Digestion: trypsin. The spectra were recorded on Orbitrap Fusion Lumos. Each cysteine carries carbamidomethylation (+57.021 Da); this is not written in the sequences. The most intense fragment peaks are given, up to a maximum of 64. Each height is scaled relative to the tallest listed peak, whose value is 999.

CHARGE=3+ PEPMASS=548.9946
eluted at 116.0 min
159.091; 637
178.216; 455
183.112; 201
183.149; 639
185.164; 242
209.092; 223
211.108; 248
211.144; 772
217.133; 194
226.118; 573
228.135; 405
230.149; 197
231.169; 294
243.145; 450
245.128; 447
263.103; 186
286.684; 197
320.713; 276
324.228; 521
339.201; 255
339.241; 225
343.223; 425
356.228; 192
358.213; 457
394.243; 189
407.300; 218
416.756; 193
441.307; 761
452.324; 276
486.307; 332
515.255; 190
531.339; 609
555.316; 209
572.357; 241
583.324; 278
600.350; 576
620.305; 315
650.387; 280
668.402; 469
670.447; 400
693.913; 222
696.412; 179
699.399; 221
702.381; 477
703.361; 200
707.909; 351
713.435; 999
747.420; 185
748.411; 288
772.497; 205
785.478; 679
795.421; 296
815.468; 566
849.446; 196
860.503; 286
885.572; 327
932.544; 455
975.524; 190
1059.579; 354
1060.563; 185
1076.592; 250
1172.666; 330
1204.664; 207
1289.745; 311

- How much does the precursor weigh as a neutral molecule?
  1643.962 Da. Working: subtract the proton mass 1.00728 from the m/z, then multiply by 3.

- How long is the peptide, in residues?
  14 residues in total.

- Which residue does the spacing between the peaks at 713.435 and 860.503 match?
  The observed gap, 147.068, agrees with the residue mass of phenylalanine (F), 147.068.

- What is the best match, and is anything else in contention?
  LNKPFLFDTKPLIV [very high]

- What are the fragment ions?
  211.108: b2-NH3+; 228.135: b2+; 231.169: y2+; 324.228: int(PLI); 339.201: b3-NH3+; 339.241: int(KPL); 356.228: b3+; 358.213: int(PFL); 441.307: y4+; 452.324: int(KPLI); 486.307: int(KPFL); 572.357: a5+; 583.324: b5-NH3+; 600.350: b5+; 620.305: int(PFLFD); 670.447: y6+; 696.412: b6-NH3+; 699.399: b12-NH3++; 707.909: b12++; 713.435: b6+; 785.478: y7+; 860.503: b7+; 932.544: y8+; 975.524: b8+; 1076.592: b9+; 1204.664: b10+; 1289.745: y11+

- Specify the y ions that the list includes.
  y2, y4, y6, y7, y8 and y11.

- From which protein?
  Calnexin (CANX, P27824), residues 135 to 148.

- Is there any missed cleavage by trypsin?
  Zero missed sites.